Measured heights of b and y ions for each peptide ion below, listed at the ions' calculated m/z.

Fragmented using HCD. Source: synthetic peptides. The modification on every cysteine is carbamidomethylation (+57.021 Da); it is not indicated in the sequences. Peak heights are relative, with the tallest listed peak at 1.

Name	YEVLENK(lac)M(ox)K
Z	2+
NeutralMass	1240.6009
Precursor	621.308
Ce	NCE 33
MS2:
147.113	0.062 y1
293.113	1.000 b2
294.148	0.103 y2
392.182	0.164 b3
425.721	0.027 y6(2+)
475.255	0.006 y7(2+)
494.264	0.083 y3
539.776	0.026 y8(2+)
608.307	0.174 y4
737.350	0.293 y5
850.434	0.376 y6
948.467	0.004 b7
949.502	0.342 y7
1078.545	0.070 y8
END

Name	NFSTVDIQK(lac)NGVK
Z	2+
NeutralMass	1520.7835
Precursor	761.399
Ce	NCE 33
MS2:
147.113	0.938 y1
246.181	0.069 y2
262.119	0.634 b2
303.203	0.147 y3
349.151	0.144 b3
417.246	0.193 y4
450.198	0.077 b4
617.362	0.281 y5
745.420	0.345 y6
858.504	0.313 y7
973.531	0.746 y8
1072.600	0.305 y9
1173.647	1.000 y10
1260.679	0.571 y11
END

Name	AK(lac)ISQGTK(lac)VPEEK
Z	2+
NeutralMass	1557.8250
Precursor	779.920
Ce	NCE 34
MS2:
147.113	0.055 y1
272.160	0.792 b2
276.155	0.199 y2
329.182	0.015 b6(2+)
385.245	0.130 b3
405.198	0.038 y3
472.277	0.030 b4
502.251	1.000 y4
529.298	0.011 b9(2+)
601.319	0.117 y5
657.357	0.010 b6
758.404	0.010 b7
801.435	0.041 y6
902.483	0.026 y7
958.520	0.009 b8
959.504	0.175 y8
1087.563	0.033 y9
1174.595	0.256 y10
1287.679	0.144 y11
END

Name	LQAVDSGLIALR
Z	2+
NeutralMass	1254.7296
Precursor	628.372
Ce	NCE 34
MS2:
175.119	0.230 y1
242.150	0.465 b2
288.203	0.143 y2
313.187	0.258 b3
359.240	0.063 y3
412.255	0.025 b4
472.324	0.080 y4
585.408	0.026 y5
642.430	0.107 y6
671.336	0.026 b7
729.462	0.372 y7
844.489	0.546 y8
943.557	0.336 y9
1014.594	1.000 y10
1081.625	0.021 b11
END

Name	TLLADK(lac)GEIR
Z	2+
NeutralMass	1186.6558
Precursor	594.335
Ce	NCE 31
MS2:
175.119	1.000 y1
215.139	0.393 b2
288.203	0.057 y2
328.223	0.050 b3
337.695	0.004 y5(2+)
399.260	0.013 b4
417.246	0.015 y3
430.727	0.026 y7(2+)
474.267	0.067 y4
487.269	0.049 y8(2+)
674.383	0.117 y5
789.410	0.169 y6
860.447	0.297 y7
973.531	0.334 y8
1086.615	0.014 y9
END

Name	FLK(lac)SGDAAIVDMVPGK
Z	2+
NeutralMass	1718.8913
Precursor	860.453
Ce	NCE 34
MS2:
147.113	0.090 y1
204.134	0.132 y2
261.160	0.068 b2
301.187	1.000 y3
400.255	0.093 y4
461.276	0.240 b3
488.261	0.012 b9(2+)
531.296	0.041 y5
548.308	0.018 b4
558.292	0.008 y11(2+)
646.323	0.069 y6
720.356	0.009 b6
745.391	0.088 y7
791.393	0.024 b7
858.475	0.043 y8
862.430	0.058 b8
929.512	0.035 y9
975.515	0.029 b9
1000.550	0.038 y10
1115.577	0.024 y11
1172.598	0.090 y12
1189.610	0.009 b11
1259.630	0.145 y13
1459.746	0.033 y14
END

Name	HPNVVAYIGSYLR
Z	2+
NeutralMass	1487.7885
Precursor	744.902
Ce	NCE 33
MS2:
175.119	0.717 y1
235.119	1.000 b2
288.203	0.092 y2
349.162	0.063 b3
448.230	0.091 b4
595.320	0.158 y5
708.404	0.214 y6
871.467	0.292 y7
942.504	0.564 y8
1041.573	0.690 y9
1140.641	0.521 y10
1254.684	0.763 y11
1351.737	0.516 y12
END

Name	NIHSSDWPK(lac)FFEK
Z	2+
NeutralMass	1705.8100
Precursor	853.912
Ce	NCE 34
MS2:
147.113	0.365 y1
228.134	0.139 b2
276.155	0.207 y2
365.193	0.628 b3
423.224	0.396 y3
452.225	0.141 b4
569.270	0.057 b9(2+)
570.292	0.480 y4
654.284	0.293 b6
740.349	0.235 y11(2+)
770.408	0.048 y5
840.363	0.345 b7
867.461	1.000 y6
937.416	0.065 b8
1053.540	0.486 y7
1137.532	0.123 b9
1255.599	0.281 y9
1342.631	0.452 y10
1479.690	0.130 y11
END